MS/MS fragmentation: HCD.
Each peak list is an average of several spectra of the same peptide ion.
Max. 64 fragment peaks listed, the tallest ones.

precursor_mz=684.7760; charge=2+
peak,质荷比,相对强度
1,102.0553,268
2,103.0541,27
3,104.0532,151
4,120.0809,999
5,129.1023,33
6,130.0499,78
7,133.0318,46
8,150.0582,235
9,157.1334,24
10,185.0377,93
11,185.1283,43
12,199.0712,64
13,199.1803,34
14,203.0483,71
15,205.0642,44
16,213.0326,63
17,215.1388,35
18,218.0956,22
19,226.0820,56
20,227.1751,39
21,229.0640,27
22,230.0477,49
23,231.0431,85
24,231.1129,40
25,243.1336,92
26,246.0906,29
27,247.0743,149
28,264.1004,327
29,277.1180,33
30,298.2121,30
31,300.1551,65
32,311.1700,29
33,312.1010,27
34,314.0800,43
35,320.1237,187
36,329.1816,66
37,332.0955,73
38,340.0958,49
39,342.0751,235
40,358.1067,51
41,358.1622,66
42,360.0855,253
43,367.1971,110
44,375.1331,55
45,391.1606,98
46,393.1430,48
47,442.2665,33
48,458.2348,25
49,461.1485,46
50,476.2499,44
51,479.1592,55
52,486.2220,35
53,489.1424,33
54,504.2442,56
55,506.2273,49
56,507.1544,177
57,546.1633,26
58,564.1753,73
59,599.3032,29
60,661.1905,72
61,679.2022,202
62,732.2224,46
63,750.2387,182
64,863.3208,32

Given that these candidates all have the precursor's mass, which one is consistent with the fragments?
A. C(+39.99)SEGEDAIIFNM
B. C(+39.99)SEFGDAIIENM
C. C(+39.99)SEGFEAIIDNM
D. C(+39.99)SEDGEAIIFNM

C(+39.99)SEFGDAIIENM, option B. The b and y ion matches total 7 for A, 11 for B, 5 for C and 6 for D.

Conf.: high
Annotation: 102.0553 = imm E | 104.0532 = imm M | 120.0809 = imm F | 150.0582 = y1 | 157.1334 = int. AI-CO | 185.1283 = int. AI | 199.1803 = int. II-CO | 203.0483 = a2 | 213.0326 = b2-H2O | 215.1388 = int. IE-CO | 227.1751 = int. II | 231.0431 = b2 | 243.1336 = int. IE | 246.0906 = y2-H2O | 247.0743 = y2-NH3 | 264.1004 = y2 | 277.1180 = int. EF | 298.2121 = int. AII | 300.1551 = int. DAI | 320.1237 = int. FGD | 342.0751 = b3-H2O | 360.0855 = b3 | 375.1331 = y3-H2O | 391.1606 = int. FGDA | 393.1430 = y3 | 479.1592 = a4 | 489.1424 = b4-H2O | 506.2273 = y4 | 507.1544 = b4 | 546.1633 = b5-H2O | 564.1753 = b5 | 661.1905 = b6-H2O | 679.2022 = b6 | 732.2224 = b7-H2O | 750.2387 = b7 | 863.3208 = b8